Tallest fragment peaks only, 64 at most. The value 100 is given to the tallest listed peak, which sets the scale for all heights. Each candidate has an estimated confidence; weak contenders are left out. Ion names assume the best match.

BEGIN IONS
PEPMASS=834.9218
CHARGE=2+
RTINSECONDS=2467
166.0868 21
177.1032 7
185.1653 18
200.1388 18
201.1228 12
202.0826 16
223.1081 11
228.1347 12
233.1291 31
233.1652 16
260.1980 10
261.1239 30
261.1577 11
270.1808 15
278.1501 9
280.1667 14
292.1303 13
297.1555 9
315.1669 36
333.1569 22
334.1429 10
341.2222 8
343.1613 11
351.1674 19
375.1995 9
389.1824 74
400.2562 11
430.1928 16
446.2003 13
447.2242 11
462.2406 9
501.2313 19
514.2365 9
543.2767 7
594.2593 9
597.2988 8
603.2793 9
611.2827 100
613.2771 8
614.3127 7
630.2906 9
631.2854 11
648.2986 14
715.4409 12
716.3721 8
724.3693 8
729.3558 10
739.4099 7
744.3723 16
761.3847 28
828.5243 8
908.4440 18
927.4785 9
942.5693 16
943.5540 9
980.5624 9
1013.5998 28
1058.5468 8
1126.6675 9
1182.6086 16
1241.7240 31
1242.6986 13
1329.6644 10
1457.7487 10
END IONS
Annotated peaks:
  166.0868 y1+
  223.1081 y2+
  351.1674 y3+
  514.2365 y4+
  611.2827 y5+
  724.3693 y6+
  908.4440 y8+
  261.1577 b2+
  447.2242 b4+
  648.2986 b6+
  761.3847 b7+
  1058.5468 b10+
  333.1569 y3-H2O+
  334.1429 y3-NH3+
  594.2593 y5-NH3+
  630.2906 b6-H2O+
  233.1652 a2+
  297.1555 internal-SNI-H2O
  315.1669 internal-SNI
  389.1824 internal-PYQ
  430.1928 internal-DSNI
First choice: FLADSNIPSIPYQGF, 99%
Chemical formula: C79H113N17O23
Calculated mass: 1667.8195 Da
Bonds covered: 10 of 14
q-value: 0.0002
Termini: one end was not made by the enzyme

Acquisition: Conditions of this sample: organism: Plasmodium falciparum; strain: NF54; extract: streptavidin pull-down of biotinylated proteins; method: nanoLC-MS/MS Orbitrap Exploris 480 DDA positive mode. Proteins were subjected to digestion with trypsin. The data were collected using HCD fragmentation.